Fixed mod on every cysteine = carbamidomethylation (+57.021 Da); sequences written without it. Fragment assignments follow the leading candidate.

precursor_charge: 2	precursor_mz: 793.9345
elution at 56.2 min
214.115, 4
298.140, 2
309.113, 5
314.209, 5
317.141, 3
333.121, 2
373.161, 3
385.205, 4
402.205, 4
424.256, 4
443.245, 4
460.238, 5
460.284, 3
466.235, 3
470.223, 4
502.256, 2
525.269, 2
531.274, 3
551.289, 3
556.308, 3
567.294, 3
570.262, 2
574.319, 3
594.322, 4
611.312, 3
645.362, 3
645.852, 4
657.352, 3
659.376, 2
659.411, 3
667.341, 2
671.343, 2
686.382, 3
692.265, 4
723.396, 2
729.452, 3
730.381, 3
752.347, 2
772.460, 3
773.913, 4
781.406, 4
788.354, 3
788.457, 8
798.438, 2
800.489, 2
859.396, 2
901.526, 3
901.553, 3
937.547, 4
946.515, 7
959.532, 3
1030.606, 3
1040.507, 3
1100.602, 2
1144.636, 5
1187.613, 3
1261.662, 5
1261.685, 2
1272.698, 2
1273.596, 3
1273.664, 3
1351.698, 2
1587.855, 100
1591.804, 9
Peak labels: 659.411 y7; 788.457 y8; 901.526 y9; 1144.636 y12; 1273.664 y13; 314.209 b3; 443.245 b4; 611.312 b6-H2O; 781.406 b8-H2O; 1351.698 b14-H2O
Proposed peptides: {"TIVEN(+0.98)AGLEGSVVVAK": "40%", "anything else": "60%"}

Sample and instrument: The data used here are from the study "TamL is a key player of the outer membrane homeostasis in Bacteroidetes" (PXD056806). Species sampled: Flavobacterium johnsoniae. The sample: medium: CYE medium. Proteins were cut into peptides with trypsin. Acquisition was done on timsTOF Pro.